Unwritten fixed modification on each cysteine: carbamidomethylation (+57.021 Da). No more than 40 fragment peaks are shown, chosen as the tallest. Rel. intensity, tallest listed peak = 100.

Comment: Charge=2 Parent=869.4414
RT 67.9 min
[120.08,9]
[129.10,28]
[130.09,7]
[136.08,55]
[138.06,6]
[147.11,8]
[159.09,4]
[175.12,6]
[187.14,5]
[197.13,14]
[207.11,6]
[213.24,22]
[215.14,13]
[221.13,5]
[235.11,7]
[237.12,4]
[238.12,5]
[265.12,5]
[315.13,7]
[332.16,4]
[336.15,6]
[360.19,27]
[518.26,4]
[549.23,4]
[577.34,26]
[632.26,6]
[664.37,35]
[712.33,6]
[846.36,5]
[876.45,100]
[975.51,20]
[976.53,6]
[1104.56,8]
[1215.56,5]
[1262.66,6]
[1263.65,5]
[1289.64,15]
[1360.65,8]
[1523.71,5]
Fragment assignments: imm. F (120.08); y(1)-H2O (129.10); y(1)-NH3 (130.09); imm. Y (136.08); y(1) (147.11); a(2) (187.14); b(2)-H2O (197.13); int(YA-CO) (207.11); b(2) (215.14); int(YA) (235.11); int(TY-CO) (237.12); int(TY) (265.12); int(GQE) (315.13); int(SPF) (332.16); int(TYA) (336.15); b(3)-H2O (360.19); y(5) (577.34); y(6) (664.37); y(8) (876.45); y(9) (975.51); y(10) (1104.56); y(12) (1289.64)
Ranking:
  ITYAGQEVPDSPFSVK: 0.99
PTMs: none | Theoretical neutral mass: 1736.8621 Da | Precursor mass error: +3.5 ppm | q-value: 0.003 | Protein match: Uncharacterized protein (DPMN_118122, A0A9D4JN80) | Position in protein: 1224-1239 | Protein's organism: Dreissena polymorpha | Neutral mass: 1736.868 Da | Residues the ladder does not order: I1-T2, Y3-A4, G5-Q6, P9-D10, P12-V15

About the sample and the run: The specimen is from Dreissena polymorpha. Digestion: trypsin. Acquisition instrument: Q Exactive HF.